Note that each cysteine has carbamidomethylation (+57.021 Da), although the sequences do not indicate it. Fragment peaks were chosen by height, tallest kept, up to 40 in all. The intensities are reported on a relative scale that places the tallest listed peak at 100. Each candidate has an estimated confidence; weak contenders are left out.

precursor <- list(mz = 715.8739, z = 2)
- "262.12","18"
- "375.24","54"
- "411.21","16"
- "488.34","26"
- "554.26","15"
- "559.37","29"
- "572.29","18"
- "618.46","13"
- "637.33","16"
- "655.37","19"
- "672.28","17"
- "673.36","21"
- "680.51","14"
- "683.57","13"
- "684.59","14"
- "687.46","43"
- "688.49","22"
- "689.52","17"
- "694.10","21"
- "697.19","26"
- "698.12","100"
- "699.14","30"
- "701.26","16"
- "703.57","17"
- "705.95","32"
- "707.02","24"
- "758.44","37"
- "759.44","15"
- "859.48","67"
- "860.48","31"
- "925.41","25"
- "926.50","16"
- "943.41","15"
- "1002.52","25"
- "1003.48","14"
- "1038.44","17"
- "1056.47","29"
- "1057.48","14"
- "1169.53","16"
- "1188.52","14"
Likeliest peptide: ELDAE[Methyl]TAQAIISR 90%
Mods: methylation on E5
Molecular formula: C60H103N17O23
Residues the ladder does not order: E1-L2, D3-A4, S12-R13
Fragment matches: 262.12 (y2); 375.24 (y3); 411.21 (b4-H2O); 488.34 (y4); 554.26 (b5-H2O); 559.37 (y5); 572.29 (b5); 655.37 (b6-H2O); 673.36 (b6); 687.46 (y6); 688.49 (y6 13C); 758.44 (y7); 759.44 (y7 13C); 859.48 (y8); 860.48 (y8 13C); 925.41 (b9-H2O); 926.50 (b9-H2O 13C); 943.41 (b9); 1002.52 (y9); 1003.48 (y9 13C); 1038.44 (b10-H2O); 1056.47 (b10); 1057.48 (b10 13C); 1169.53 (b11); 1188.52 (y11)

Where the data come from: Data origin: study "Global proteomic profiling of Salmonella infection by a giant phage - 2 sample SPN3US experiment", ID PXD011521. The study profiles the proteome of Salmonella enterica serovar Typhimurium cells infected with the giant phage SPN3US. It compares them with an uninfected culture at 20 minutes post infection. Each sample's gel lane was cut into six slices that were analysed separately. The protein sample was treated with trypsin for digestion. Data acquired on LTQ Orbitrap Velos. Fragment masses are of low resolution, good to about 0.5 m/z.